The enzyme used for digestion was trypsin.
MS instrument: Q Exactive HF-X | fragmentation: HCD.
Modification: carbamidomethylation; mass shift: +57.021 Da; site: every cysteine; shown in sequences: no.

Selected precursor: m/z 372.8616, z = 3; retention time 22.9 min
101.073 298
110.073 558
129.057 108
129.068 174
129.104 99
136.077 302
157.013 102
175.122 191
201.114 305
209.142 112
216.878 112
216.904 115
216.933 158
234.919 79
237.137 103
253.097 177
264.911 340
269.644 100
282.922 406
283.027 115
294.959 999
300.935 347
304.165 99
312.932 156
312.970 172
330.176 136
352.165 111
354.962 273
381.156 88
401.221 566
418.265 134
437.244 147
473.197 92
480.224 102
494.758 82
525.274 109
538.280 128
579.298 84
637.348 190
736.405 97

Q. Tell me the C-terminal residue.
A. Arginine (R).

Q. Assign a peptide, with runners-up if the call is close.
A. GADHVVHPER, probability 99%

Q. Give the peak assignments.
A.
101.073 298 a2
110.073 558 imm(H)
129.057 108 ?
129.068 174 b2
129.104 99 ?
136.077 302 ?
157.013 102 ?
175.122 191 y1
201.114 305 y3^2
209.142 112 ?
216.878 112 ?
216.904 115 ?
216.933 158 ?
234.919 79 ?
237.137 103 ?
253.097 177 ?
264.911 340 ?
269.644 100 y4^2
282.922 406 ?
283.027 115 ?
294.959 999 ?
300.935 347 ?
304.165 99 y2
312.932 156 ?
312.970 172 ?
330.176 136 y8^3
352.165 111 int. DHV
354.962 273 ?
381.156 88 b4
401.221 566 y3
418.265 134 ?
437.244 147 y7^2
473.197 92 ?
480.224 102 b5
494.758 82 y8^2
525.274 109 ?
538.280 128 y4
579.298 84 b6
637.348 190 y5
736.405 97 ?